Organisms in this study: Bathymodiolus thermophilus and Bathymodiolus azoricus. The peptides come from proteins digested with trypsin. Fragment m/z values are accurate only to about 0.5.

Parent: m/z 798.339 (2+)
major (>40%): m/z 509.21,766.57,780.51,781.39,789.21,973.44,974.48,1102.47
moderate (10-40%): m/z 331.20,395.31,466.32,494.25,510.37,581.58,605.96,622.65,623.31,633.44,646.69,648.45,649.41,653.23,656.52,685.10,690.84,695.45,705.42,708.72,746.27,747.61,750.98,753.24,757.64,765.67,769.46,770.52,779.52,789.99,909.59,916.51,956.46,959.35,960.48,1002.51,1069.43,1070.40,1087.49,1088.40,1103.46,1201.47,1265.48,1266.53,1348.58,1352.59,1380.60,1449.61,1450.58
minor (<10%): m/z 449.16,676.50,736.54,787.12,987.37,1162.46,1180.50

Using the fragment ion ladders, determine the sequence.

With a charge of 2+, the precursor at m/z 798.339 amounts to 1594.663 Da as a neutral molecule.

Series: y; read from: C-terminus; start: water plus a proton (19.018):
y ion 395.31: +376.29 = residues left unassigned
y ion 509.21: +113.90 = N
y ion 622.65: +113.44 = L/I
y ion 769.46: +146.81 = a gap consistent with F, or M(+15.99)
y ion 916.51: +147.05 = a gap consistent with F, or M(+15.99)
y ion 973.44: +56.93 = G
y ion 1102.47: +129.03 = E
y ion 1265.48: +163.01 = Y
y ion 1380.60: +115.12 = D
From the last y ion to the intact peptide (MH+): 215.07 = a gap that could be K/Q + S, or N + T

From the N-terminus, the b series, with one proton (1.007) as its origin:
b ion 331.20: +330.19 = residues left unassigned
b ion 494.25: +163.05 = Y
b ion 623.31: +129.06 = E
b ion 1087.49: +464.18 = residues left unassigned
b ion 1201.47: +113.98 = N
b ion 1348.58: +147.11 = F
b ion 1449.61: +101.03 = T
Going from the last b ion to the whole peptide (MH+ minus water): 128.05 = K/Q

Putting the steps together: [215.07]DYEG[147.05][146.81]LNFT(K/Q). This is not a full sequence. I and L are not distinguished.

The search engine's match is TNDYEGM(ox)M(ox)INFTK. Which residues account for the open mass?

The gap of 215.07 is TN, calculated 215.091.
The gap of 147.05 is M(ox), calculated 147.035.
The gap of 146.81 is M(ox), calculated 147.035.
Peptide mass: 1594.664 Da (calculated).

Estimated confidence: 0.99
Ions assigned: 973.44 y8, 789.21 precursor-H2O^2+, 1102.47 y9, 509.21 y4, 974.48 y8 iso1, 1103.46 y9 iso1, 622.65 y5, 769.46 y6, 1265.48 y10, 690.84 y11^2+, 633.44 y10^2+, 623.31 b5, 1348.58 b11, 1266.53 y10 iso1, 494.25 b4, 331.20 b3, 770.52 y6 iso1, 1380.60 y11, 1087.49 b9, 1449.61 b12, 1201.47 b10, 956.46 b8-H2O or y8-NH3, 466.32 a4, 1070.40 b9-NH3, 1069.43 b9-H2O, 510.37 y4 iso1, 1450.58 b12 iso1, 916.51 y7, 395.31 y3, 1088.40 b9 iso1